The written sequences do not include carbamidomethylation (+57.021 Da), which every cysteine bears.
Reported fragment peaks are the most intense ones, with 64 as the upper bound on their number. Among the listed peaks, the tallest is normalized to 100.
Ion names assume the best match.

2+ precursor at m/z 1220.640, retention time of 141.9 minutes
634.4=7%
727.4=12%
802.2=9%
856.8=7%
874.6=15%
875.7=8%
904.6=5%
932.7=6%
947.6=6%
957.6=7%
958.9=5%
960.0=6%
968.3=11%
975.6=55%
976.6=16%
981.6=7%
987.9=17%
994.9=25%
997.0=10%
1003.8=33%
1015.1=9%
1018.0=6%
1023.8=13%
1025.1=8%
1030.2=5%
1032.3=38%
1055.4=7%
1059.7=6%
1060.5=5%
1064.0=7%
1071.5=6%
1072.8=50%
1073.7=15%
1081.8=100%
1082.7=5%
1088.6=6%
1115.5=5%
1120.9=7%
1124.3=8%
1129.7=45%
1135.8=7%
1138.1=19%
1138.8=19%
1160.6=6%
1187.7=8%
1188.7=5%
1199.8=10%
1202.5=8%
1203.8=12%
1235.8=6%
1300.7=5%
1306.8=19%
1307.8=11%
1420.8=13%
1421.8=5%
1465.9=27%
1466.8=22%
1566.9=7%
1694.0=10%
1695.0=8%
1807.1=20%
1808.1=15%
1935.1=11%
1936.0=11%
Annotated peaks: y6 at 634.4; b7 at 727.4; b8 at 874.6; b8+i at 875.7; a9 at 947.6; b9-H2O at 957.6; b17^2 at 968.3; b9 at 975.6; b9+i at 976.6; b18^2 at 1003.8; b19^2 at 1032.3; b10 at 1072.8; b10+i at 1073.7; b20^2 at 1081.8; y20^2 at 1135.8; y11-H2O at 1187.7; b11 at 1235.8; b12 at 1306.8; b12+i at 1307.8; b13 at 1420.8; b13+i at 1421.8; y13 at 1465.9; y13+i at 1466.8; y14 at 1566.9; b15 at 1694.0; b15+i at 1695.0; b16 at 1807.1; b16+i at 1808.1; b17 at 1935.1; b17+i at 1936.0
Match: AVIRTGEFTPYANCILQAGVLF [high]
Matched intensity: 64%
Organism: Bacillus subtilis
Observed mass: 2439.265 Da
Order not shown by the fragments: A1-V2, I3-E7, C14-I15, L21-F22

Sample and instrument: Biological source: Bacillus subtilis subsp. subtilis str. 168. The digestion used trypsin. Ion dissociation was performed by CID. Low-resolution MS/MS; allow 0.5 m/z on fragment masses.